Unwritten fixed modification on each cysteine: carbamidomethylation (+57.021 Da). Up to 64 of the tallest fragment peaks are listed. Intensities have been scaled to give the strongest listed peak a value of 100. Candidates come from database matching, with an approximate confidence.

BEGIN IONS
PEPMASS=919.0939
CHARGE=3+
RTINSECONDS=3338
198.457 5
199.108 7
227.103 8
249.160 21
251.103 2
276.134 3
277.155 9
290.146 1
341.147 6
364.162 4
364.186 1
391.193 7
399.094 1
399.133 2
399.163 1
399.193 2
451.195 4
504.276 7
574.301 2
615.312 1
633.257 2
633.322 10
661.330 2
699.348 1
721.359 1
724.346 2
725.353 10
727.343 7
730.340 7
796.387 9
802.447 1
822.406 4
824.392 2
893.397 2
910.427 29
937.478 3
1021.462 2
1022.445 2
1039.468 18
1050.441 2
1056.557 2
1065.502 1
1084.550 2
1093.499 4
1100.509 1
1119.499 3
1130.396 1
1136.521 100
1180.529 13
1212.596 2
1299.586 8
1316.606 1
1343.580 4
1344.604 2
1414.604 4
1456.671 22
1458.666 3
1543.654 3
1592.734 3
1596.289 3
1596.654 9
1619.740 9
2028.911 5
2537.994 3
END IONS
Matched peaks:
y2: 290.146
y3: 391.193
y4: 504.276
y5: 633.322
y6: 796.387
y7: 910.427
y8: 1039.468
y9: 1136.521
y10: 1299.586
y11: 1414.604
y12: 1543.654
y16: 2028.911
b2: 277.155
b3: 364.186
b6: 727.343
b7: 824.392
b8: 937.478
b9: 1084.550
b10: 1212.596
b12: 1456.671
b13: 1619.740
y5-H2O: 615.312
y7-NH3: 893.397
y8-H2O: 1021.462
y8-NH3: 1022.445
y9-NH3: 1119.499
a2: 249.160
a6: 699.348
a9: 1056.557
int. PE-CO: 199.108
int. PE: 227.103
int. YS: 251.103
int. FQ: 276.134
int. PEN: 341.147
int. PEH: 364.162
int. SPEH: 451.195
int. PEHPI: 574.301
int. PIFQED: 730.340
Proposed sequence: LYSPEHPIFQEDYPENYEITDR
Certainty: highly likely, 90%
Alternative assignments: none
Modifications: none | Mass error: +5.4 ppm | Bonds covered: 17 of 21 | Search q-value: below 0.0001 | From protein: Neuroendocrine protein 7B2 (A0A3Q0KHK1) | Measured neutral mass: 2754.260 Da | Order not shown by the fragments: L1-Y2, P4-H6, D21-R22

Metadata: The biological source of the sample is Schistosoma mansoni. Experimental condition: material: esophageal fragment; time: adult, 45 days after mouse infection. Enzyme: trypsin.